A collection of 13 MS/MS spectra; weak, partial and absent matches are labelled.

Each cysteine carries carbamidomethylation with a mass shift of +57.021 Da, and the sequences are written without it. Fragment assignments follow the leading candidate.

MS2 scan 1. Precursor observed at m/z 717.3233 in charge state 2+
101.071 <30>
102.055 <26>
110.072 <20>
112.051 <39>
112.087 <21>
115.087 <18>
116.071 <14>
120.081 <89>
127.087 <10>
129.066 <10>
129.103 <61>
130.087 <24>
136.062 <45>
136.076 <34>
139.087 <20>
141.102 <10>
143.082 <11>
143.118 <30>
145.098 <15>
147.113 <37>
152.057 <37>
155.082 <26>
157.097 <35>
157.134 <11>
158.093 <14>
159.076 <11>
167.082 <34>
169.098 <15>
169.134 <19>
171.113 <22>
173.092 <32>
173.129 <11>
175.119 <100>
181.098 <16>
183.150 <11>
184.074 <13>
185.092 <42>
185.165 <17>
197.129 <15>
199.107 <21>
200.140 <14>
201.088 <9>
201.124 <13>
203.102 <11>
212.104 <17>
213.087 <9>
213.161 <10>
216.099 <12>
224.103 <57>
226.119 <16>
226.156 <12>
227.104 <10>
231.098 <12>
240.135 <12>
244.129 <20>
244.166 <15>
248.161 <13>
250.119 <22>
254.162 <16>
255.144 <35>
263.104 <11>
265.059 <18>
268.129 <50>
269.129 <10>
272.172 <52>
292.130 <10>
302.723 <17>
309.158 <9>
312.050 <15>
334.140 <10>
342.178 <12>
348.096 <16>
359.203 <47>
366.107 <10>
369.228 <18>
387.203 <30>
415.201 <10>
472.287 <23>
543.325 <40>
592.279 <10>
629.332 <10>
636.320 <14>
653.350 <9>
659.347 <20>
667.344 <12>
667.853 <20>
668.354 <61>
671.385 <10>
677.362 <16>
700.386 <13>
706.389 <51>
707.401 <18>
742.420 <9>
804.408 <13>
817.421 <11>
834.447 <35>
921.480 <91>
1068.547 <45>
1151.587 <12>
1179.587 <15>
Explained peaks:
ion	m/z
imm Q	101.071
imm R-17	112.087
imm F	120.081
imm Y	136.076
a2	157.097
y1-17	158.093
b2-18	167.082
y1	175.119
b2	185.092
y2-18	254.162
y2-17	255.144
b3-98	268.129
y2	272.172
y3-17	342.178
b3-18	348.096
y3	359.203
b3	366.107
b4-98	415.201
y4	472.287
y5	543.325
y6	706.389
y7-17	817.421
y7	834.447
y8	921.480
y9	1068.547
y10-98	1151.587
Match: SPT[Phospho]FSQYALSPR
Estimated probability: 55%
Next best: S[Phospho]PTFSQYALSPR, probability 45%
Same sequence; the site is what is uncertain.

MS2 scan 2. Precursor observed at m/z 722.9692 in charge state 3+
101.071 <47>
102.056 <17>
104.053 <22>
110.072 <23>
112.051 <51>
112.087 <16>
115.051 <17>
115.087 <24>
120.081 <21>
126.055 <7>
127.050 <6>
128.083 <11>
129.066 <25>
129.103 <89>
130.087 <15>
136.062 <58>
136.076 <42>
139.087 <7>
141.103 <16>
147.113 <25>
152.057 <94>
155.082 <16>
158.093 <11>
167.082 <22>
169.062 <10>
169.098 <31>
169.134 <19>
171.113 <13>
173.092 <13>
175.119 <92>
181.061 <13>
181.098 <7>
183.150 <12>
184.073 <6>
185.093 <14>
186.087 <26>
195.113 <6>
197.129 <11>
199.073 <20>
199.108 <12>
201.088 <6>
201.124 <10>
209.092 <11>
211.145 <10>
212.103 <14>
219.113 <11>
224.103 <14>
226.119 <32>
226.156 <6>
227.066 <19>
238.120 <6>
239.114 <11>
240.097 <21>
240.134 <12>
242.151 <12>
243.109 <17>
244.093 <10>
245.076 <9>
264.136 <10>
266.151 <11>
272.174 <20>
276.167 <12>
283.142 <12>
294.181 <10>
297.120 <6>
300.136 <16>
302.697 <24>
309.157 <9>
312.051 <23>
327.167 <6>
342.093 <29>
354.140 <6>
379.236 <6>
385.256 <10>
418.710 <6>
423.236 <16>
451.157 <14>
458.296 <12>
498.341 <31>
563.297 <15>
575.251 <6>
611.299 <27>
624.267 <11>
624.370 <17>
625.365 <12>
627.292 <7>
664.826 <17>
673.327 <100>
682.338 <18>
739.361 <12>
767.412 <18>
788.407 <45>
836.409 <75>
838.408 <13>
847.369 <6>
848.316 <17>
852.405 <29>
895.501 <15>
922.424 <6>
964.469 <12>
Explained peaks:
ion	m/z
imm Q	101.071
imm M	104.053
imm R-17	112.087
imm F	120.081
y1-17	158.093
y1	175.119
y2	276.167
y7(2+)	418.710
y3	423.236
y5	611.299
y6	739.361
y7	836.409
y8	964.469
Match: M[Oxidation]S[Phospho]VSSTSGQGGQQPQGMFTR
Estimated probability: 45%
Next best: M[Oxidation]SVS[Phospho]STSGQGGQQPQGMFTR, probability 20%; M[Oxidation]SVSS[Phospho]TSGQGGQQPQGMFTR, probability 10%
Same sequence; the site is what is uncertain.

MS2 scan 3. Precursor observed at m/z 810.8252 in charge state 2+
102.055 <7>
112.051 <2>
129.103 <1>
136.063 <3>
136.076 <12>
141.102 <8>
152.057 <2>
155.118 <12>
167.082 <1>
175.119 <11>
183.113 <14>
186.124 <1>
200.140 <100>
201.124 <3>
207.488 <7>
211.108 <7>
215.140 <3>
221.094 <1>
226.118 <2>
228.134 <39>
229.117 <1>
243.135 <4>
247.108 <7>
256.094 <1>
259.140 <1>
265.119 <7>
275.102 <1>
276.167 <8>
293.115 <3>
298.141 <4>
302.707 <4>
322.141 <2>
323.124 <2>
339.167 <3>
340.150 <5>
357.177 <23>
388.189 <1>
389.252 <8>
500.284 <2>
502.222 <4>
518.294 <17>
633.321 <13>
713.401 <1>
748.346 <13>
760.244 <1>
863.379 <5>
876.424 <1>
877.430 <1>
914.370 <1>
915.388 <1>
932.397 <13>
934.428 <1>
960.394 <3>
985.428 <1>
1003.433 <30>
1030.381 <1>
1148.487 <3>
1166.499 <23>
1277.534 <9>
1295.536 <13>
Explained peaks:
ion	m/z
imm E	102.055
imm Y	136.076
y1	175.119
a2	200.140
b2-17	211.108
internal LT	215.140
b2	228.134
internal IE	243.135
y2-17	259.140
internal EY-28	265.119
internal EY-18	275.102
y2	276.167
internal EY	293.115
b3-18	339.167
b3-17	340.150
b3	357.177
y3	389.252
y4-18	500.284
y4	518.294
y5	633.321
y6	748.346
y7	863.379
y8-98	932.397
y9-98	1003.433
y8	1030.381
y10-98	1166.499
y11-98	1295.536
Match: NIEYAS[Phospho]DDDELTR
Estimated probability: 99%
Calculated mass: 1619.6352 Da | Mass error: +0.4 ppm | Cleavages seen: 10 of 12

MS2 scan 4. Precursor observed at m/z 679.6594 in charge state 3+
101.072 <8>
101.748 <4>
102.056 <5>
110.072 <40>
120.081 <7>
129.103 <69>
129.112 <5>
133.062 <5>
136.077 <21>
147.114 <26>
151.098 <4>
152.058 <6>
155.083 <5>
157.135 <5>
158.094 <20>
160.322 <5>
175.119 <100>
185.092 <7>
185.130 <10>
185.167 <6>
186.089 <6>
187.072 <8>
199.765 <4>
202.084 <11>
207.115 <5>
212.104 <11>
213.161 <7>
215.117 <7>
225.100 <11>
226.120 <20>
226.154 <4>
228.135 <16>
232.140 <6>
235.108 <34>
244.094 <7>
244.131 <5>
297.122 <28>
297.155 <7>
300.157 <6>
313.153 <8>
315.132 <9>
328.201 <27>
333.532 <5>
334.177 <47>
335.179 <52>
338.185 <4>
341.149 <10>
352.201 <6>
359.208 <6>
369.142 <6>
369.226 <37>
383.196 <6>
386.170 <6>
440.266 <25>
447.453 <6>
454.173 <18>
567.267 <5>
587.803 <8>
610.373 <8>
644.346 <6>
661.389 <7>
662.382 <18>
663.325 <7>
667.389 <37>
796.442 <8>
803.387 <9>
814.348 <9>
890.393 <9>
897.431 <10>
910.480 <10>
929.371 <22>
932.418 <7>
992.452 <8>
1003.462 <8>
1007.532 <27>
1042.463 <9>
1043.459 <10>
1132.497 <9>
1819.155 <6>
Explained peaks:
ion	m/z
imm Q	101.072
a1	102.056
y1-17	158.094
y1	175.119
b2	187.072
internal GGL	228.135
internal GEG	244.094
b3-18	297.122
internal TTP	300.157
internal TPN	313.153
b3	315.132
internal PNE	341.149
y3-17	352.201
b4-17	369.142
y3	369.226
b4	386.170
y4	440.266
y6	610.373
y7	667.389
y8	796.442
y9	910.480
y10	1007.532
Match: EGQAQGEGATTPNEGGLAPPR
Estimated probability: 99%
Calculated mass: 2035.9559 Da | Mass error: +0.2 ppm | Cleavages seen: 11 of 20

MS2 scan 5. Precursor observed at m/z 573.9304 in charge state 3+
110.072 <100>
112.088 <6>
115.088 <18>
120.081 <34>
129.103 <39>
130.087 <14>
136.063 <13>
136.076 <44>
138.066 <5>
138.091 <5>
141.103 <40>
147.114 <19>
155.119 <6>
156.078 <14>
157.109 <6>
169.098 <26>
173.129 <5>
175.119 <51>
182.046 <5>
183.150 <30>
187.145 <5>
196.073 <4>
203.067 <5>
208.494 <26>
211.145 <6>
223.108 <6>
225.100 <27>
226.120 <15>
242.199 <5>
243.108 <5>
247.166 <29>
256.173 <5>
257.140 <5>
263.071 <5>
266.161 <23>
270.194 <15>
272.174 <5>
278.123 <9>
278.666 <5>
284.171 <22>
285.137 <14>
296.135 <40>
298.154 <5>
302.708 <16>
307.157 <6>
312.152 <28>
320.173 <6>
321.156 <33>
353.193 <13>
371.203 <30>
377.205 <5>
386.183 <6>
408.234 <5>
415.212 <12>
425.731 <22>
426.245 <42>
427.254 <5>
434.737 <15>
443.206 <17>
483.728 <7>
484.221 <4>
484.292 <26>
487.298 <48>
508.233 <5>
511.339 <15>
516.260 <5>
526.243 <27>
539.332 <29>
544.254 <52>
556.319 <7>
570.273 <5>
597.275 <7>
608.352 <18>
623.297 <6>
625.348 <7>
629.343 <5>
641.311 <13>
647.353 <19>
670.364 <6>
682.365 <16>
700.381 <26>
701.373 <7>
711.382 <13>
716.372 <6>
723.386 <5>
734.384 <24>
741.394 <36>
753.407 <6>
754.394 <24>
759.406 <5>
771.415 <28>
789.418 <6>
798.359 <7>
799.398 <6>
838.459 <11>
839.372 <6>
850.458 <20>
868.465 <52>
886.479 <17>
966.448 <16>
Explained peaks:
ion	m/z
imm H	110.072
imm R-17	112.088
y1-18	129.103
y1-17	130.087
imm Y	136.076
y1	147.114
a2	242.199
y2-18	266.161
b2	270.194
y2	284.171
y3-18	353.193
y3	371.203
b4-98	426.245
y4	484.292
b5-98	539.332
y5-18	629.343
y5	647.353
y6-18	716.372
y6	734.384
b7-98	741.394
b7	839.372
Match: RIS[Phospho]SISDM[Oxidation]SYLSHK
Estimated probability: 45%
Next best: RISS[Phospho]ISDM[Oxidation]SYLSHK, probability 40%; RISSIS[Phospho]DM[Oxidation]SYLSHK, probability 10%
Same sequence; the site is what is uncertain.

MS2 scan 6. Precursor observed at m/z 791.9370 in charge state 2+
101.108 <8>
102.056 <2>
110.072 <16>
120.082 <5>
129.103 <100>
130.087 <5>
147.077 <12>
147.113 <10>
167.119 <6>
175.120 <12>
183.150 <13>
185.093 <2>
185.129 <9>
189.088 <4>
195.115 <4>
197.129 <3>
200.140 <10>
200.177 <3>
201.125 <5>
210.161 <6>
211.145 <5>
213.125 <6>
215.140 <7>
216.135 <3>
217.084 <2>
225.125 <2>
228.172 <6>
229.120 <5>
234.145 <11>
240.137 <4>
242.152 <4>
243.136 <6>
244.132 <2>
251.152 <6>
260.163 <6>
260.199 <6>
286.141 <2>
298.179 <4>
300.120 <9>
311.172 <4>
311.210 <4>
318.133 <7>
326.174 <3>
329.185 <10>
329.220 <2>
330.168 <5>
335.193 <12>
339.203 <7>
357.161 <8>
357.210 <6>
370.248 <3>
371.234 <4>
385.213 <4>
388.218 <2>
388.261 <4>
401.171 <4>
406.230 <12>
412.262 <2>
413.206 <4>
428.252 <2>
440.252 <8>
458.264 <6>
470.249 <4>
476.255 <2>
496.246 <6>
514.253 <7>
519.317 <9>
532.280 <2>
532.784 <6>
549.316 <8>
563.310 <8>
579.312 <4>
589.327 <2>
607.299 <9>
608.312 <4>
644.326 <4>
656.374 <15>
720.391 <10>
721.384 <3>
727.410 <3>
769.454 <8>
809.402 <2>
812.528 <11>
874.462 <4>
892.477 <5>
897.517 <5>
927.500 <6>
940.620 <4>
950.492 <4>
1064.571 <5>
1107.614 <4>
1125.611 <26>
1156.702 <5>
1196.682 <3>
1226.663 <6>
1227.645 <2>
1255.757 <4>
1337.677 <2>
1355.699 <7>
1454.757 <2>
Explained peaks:
ion	m/z
a1	101.108
imm E	102.056
imm H	110.072
y1-18	129.103
y1-17	130.087
y1	147.113
a2	200.177
b2-18	210.161
b2-17	211.145
y2-18	216.135
b2	228.172
y2	234.145
a3	329.220
internal VET	330.168
y3	335.193
b3-18	339.203
internal PMQ	357.161
b3	357.210
y4-18	388.218
y4	406.230
b4-18	440.252
b4	458.264
y5	519.317
b9(2+)	532.784
y10(2+)	563.310
b10(2+)	589.327
internal PMQLH	607.299
y6	656.374
internal PMQLHL	720.391
y7	769.454
y8	897.517
b8	927.500
b9	1064.571
y10-18	1107.614
y10	1125.611
y11	1226.663
y12-18	1337.677
y12	1355.699
y13	1454.757
Match: KVETPMQLHLATSK
Estimated probability: 99%
Calculated mass: 1581.8549 Da | Mass error: +2.9 ppm | Cleavages seen: 12 of 13

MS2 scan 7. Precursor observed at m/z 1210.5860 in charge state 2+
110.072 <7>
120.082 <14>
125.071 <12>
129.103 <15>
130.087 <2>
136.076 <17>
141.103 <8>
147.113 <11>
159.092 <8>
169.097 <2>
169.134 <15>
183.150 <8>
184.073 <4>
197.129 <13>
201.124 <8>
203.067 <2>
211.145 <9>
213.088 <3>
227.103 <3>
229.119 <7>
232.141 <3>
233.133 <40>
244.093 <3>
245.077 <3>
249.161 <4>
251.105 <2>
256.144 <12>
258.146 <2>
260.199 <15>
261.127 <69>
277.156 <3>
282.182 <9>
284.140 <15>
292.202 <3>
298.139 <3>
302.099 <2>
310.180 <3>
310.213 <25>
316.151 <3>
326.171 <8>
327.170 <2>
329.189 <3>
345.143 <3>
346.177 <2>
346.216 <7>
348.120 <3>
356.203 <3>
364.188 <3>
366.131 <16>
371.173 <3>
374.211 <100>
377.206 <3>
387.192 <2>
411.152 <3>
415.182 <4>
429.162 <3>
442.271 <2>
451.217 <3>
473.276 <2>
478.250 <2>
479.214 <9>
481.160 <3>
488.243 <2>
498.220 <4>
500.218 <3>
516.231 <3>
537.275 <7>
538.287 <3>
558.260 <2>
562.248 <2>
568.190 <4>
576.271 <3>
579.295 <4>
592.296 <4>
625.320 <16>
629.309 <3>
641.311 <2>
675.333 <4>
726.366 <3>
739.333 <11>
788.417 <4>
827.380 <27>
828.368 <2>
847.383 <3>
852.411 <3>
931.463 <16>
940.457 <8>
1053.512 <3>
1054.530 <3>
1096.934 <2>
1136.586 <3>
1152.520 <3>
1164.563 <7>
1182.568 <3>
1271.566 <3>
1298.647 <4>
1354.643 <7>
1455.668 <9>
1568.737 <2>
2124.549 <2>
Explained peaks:
ion	m/z
y1-18	129.103
y1-17	130.087
imm Y	136.076
y1	147.113
b2-64	197.129
internal IS	201.124
internal SD	203.067
internal DI	229.119
a2	233.133
internal DE	245.077
internal IY-28	249.161
internal YS	251.105
y2	260.199
b2	261.127
internal IY	277.156
internal SDI-18	298.139
internal GDE	302.099
b3-64	310.213
internal SDI	316.151
internal IYS-18	346.177
a3	346.216
internal YSD-18	348.120
b3-18	356.203
internal IYS	364.188
internal YSD	366.131
b3	374.211
internal GDEI	415.182
b4-64	473.276
internal IYSD	479.214
internal DSYD	481.160
b4	537.275
y4	538.287
y5	625.320
b6-64	675.333
b6	739.333
b7-64	788.417
y7	827.380
b7	852.411
y8	940.457
y12	1354.643
Match: M[Oxidation]LIYSDIITGDEIISDSYDLK
Estimated probability: 99%
Calculated mass: 2419.1716 Da | Mass error: -5.9 ppm | Cleavages seen: 12 of 20

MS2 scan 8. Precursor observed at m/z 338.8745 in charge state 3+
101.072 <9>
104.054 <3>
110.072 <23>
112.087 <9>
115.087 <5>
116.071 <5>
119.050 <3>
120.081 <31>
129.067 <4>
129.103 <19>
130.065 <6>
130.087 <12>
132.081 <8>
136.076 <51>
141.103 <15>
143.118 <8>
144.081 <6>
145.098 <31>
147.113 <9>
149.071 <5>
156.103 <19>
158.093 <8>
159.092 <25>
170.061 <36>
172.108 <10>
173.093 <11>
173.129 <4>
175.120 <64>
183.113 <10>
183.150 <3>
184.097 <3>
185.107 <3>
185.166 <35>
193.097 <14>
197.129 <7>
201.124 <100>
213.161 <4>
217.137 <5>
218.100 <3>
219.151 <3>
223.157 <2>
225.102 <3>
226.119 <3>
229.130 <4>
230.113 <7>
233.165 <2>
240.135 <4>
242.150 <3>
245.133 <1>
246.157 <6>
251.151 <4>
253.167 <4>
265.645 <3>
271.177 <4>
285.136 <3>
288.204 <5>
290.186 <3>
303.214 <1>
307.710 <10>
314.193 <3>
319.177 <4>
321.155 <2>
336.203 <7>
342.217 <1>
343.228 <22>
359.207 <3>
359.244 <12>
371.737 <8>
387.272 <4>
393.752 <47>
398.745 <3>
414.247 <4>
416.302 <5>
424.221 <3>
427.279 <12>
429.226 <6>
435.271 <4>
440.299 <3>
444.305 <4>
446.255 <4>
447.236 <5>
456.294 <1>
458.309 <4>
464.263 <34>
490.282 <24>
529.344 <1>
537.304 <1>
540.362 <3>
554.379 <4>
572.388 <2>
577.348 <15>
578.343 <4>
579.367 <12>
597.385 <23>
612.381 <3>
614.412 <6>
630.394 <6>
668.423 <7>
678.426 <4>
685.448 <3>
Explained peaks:
ion	m/z
imm R-17	112.087
y1-17	158.093
y1	175.120
a2	201.124
internal TAG	230.113
internal AGI	242.150
y5(2+)	307.710
y2-17	314.193
y6(2+)	343.228
y7(2+)	393.752
y3-17	427.279
internal GILR	440.299
y3	444.305
y4-17	540.362
y5-17	597.385
y5	614.412
y6-17	668.423
y6	685.448
Match: DITAGILRR
Estimated probability: 99%
Calculated mass: 1013.5982 Da | Mass error: +3.4 ppm | Cleavages seen: 5 of 8

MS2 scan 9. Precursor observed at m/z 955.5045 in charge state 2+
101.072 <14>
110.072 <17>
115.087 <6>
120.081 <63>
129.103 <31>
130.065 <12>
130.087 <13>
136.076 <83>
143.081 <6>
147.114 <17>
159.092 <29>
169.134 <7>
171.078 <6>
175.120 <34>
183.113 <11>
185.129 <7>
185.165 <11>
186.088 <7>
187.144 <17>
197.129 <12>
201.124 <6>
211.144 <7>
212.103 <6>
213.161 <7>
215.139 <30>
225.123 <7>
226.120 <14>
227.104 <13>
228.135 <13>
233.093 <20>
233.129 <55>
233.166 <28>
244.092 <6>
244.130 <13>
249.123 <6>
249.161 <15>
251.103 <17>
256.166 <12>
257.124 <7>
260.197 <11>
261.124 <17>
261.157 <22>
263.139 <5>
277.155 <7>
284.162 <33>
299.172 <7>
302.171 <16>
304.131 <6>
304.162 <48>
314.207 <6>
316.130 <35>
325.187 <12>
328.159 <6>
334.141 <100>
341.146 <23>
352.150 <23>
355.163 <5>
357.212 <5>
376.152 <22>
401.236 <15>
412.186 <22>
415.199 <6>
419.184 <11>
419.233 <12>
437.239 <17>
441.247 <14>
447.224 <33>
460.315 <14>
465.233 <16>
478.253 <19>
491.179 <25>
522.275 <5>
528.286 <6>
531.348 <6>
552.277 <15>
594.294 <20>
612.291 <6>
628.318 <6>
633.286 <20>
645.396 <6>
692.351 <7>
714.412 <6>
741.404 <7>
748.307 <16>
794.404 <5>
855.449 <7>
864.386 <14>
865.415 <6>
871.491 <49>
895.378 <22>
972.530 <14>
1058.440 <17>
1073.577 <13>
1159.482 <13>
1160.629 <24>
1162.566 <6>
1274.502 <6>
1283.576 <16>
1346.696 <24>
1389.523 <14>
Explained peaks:
ion	m/z
y1-18	129.103
y1-17	130.087
imm Y	136.076
y1	147.114
imm W	159.092
b2-18	233.093
b2	251.103
y2	260.197
internal STL-18	284.162
internal STL	302.171
internal TLV	314.207
b3-18	334.141
internal PEN	341.146
b3	352.150
internal PENA	412.186
a4	437.239
b4-18	447.224
y4	460.315
b4	465.233
y9-17(2+)	478.253
y10-18(2+)	528.286
y5	531.348
y6	645.396
y8	871.491
y9	972.530
y10	1073.577
y11	1160.629
y12	1346.696
Match: YSTLVWSTTPENASILK
Estimated probability: 99%
Calculated mass: 1908.9833 Da | Mass error: +5.8 ppm | Cleavages seen: 13 of 16

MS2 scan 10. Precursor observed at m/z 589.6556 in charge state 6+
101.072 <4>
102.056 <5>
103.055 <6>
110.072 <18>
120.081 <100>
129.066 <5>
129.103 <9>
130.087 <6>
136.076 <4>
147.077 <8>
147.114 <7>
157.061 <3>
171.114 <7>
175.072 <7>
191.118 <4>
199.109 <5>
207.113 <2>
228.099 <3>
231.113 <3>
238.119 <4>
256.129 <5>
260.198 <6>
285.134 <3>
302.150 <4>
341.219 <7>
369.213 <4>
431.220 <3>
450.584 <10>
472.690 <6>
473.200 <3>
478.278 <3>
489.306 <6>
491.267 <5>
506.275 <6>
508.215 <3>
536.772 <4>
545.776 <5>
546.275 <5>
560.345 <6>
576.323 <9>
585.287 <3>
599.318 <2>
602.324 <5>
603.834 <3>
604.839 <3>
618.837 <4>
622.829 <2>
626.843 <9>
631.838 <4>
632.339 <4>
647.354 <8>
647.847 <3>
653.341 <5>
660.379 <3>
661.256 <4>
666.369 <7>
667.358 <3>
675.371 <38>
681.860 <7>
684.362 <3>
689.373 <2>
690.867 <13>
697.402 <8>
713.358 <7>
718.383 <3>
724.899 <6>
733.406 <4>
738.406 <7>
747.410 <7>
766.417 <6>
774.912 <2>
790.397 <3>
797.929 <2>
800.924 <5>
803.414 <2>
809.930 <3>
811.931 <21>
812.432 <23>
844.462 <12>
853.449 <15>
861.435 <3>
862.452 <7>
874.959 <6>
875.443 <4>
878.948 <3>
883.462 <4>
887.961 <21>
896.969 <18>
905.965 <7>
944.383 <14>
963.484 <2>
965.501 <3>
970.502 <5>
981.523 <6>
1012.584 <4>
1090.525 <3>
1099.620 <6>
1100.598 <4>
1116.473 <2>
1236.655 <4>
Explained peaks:
ion	m/z
imm Q	101.072
imm E	102.056
imm H	110.072
imm F	120.081
y1-18	129.103
y1-17	130.087
a2	147.077
y1	147.114
b2-18	157.061
internal GL	171.114
b2	175.072
internal PT	199.109
b3-18	228.099
internal PTG-18	238.119
internal PTG	256.129
y2	260.198
internal HF	285.134
internal IPTG	369.213
y12(3+)	450.584
y4	489.306
y8(2+)	491.267
internal PTGLH	506.275
y5	560.345
y10(2+)	576.323
b6	602.324
b12(2+)	618.837
y11(2+)	626.843
b13(2+)	647.354
b19(3+)	653.341
y12-18(2+)	666.369
y12(2+)	675.371
b14-18(2+)	681.860
b14(2+)	690.867
y6	697.402
b15-18(2+)	738.406
b15(2+)	747.410
y21(3+)	766.417
b16-17(2+)	803.414
b16(2+)	811.931
b16(2+) 13C	812.432
y7	844.462
b17-18(2+)	853.449
b17(2+)	862.452
b18-18(2+)	896.969
b18(2+)	905.965
b19-18(2+)	970.502
y8	981.523
b10	1012.584
b11	1099.620
b12	1236.655
Match: SSASLRPLTVSHGSLETSFLIPTGLHFHATQLK
Estimated probability: 99%
Calculated mass: 3531.8838 Da | Mass error: +1.7 ppm | Cleavages seen: 22 of 32

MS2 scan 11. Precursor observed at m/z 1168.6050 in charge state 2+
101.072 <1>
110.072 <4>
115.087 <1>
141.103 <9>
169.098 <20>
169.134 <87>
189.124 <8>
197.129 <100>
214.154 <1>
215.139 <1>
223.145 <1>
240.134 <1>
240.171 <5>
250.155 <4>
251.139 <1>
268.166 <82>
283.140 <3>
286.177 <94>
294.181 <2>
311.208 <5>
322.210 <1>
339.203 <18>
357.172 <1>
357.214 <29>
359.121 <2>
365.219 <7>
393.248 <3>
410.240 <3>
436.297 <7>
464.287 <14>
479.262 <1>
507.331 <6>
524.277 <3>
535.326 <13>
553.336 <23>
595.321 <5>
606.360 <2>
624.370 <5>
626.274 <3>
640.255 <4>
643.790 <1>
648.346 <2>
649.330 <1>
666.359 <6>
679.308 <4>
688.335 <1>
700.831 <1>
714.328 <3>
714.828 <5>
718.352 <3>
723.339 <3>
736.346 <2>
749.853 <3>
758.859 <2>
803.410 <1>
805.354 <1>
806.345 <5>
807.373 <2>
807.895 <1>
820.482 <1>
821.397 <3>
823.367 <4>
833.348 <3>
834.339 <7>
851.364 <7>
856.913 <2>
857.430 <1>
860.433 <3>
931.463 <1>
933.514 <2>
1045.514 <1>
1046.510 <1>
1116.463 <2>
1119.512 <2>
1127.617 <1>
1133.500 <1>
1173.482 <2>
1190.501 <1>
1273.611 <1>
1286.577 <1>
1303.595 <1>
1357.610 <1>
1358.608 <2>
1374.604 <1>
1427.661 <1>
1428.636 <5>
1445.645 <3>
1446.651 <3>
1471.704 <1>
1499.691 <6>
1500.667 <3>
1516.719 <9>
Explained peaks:
ion	m/z
a1	101.072
imm H	110.072
y2	189.124
internal AAP	240.134
y3-18	268.166
internal PGQ	283.140
y3	286.177
y4-18	339.203
y4	357.214
b3	359.121
internal PVAP	365.219
internal PVAPV	464.287
internal PVAPVA	535.326
y6	553.336
y7	624.370
b6-17	640.255
b13-17(2+)	643.790
b14-17(2+)	679.308
b15-18(2+)	714.328
b15-17(2+)	714.828
b15(2+)	723.339
b16-18(2+)	749.853
b16(2+)	758.859
b17(2+)	807.373
y9	820.482
a8	823.367
b8-18	833.348
b8-17	834.339
b8	851.364
b18(2+)	856.913
b11-17	1116.463
b11	1133.500
b12-17	1173.482
b12	1190.501
b13-17	1286.577
b13	1303.595
b14-17	1357.610
b14-17 13C	1358.608
b15-18	1427.661
b15-17	1428.636
b16-17	1499.691
b16	1516.719
Match: QDDLNAGHPGQGLAAAPVAPVAPVA
Estimated probability: 99%
Calculated mass: 2335.1921 Da | Mass error: +1.5 ppm | Cleavages seen: 13 of 24

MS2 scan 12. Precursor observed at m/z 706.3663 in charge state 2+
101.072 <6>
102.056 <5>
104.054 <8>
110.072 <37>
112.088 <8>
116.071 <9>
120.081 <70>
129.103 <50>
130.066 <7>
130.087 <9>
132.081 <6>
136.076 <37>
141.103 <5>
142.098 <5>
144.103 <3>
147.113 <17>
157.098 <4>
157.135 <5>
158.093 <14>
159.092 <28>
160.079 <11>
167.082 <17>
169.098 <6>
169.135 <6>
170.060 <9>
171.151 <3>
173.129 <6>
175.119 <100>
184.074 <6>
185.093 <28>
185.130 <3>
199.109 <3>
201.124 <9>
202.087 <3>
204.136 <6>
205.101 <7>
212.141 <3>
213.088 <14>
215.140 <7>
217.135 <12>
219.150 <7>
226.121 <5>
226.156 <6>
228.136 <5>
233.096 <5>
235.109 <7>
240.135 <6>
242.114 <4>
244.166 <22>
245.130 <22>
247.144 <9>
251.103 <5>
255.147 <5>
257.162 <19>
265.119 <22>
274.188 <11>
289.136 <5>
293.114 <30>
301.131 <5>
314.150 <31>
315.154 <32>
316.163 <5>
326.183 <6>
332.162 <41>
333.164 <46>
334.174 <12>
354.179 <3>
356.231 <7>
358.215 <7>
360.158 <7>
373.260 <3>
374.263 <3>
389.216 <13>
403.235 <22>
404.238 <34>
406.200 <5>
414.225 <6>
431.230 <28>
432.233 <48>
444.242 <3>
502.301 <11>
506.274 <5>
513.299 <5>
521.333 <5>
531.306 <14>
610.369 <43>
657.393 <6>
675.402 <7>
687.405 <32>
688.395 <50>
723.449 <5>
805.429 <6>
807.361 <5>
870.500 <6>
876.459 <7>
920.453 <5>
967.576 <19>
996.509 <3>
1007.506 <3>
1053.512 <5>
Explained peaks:
ion	m/z
imm E	102.056
imm F	120.081
y1-18	129.103
y1-17	130.087
y1	147.113
imm W	159.092
b2-18	212.141
y2-18	226.156
y2	244.166
b7	920.453
y8	996.509
Match: KTWEEFVFTPK
Estimated probability: 90%
Calculated mass: 1410.7184 Da | Mass error: -0.2 ppm | Cleavages seen: 4 of 10

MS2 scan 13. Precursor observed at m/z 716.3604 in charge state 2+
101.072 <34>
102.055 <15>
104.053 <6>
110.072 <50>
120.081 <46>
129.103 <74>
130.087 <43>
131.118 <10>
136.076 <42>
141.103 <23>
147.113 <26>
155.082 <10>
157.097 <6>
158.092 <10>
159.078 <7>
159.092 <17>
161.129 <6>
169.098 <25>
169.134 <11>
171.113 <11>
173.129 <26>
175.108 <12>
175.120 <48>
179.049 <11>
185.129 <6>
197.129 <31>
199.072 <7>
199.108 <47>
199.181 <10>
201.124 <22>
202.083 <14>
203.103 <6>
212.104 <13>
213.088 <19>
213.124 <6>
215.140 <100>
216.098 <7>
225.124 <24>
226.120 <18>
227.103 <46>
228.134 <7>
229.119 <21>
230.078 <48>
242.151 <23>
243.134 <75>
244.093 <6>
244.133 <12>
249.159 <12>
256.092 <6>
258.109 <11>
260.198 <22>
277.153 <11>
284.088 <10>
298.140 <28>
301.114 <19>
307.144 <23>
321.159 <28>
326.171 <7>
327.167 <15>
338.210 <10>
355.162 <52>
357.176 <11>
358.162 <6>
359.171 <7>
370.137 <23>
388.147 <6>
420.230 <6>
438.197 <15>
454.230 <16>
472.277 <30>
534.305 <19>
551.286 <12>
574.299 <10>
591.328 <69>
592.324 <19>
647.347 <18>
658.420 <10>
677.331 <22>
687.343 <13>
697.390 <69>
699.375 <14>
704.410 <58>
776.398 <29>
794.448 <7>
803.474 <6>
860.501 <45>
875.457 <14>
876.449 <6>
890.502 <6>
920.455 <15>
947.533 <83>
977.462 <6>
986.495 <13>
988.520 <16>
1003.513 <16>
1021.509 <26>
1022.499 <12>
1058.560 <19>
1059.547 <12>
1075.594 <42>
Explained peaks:
ion	m/z
imm E	102.055
a2	141.103
y1-17	158.092
b2	169.098
y1	175.120
b3	298.140
y6	647.347
y8	920.455
y9-18	1003.513
y9	1021.509
Match: APEITCIASSLNR
Estimated probability: 90%
Calculated mass: 1430.7188 Da | Mass error: -8.7 ppm | Cleavages seen: 6 of 12

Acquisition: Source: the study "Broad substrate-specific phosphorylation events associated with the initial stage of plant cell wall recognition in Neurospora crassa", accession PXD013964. The origin of the sample is Neurospora crassa. Proteins were proteolysed with trypsin. The instrument was Q Exactive.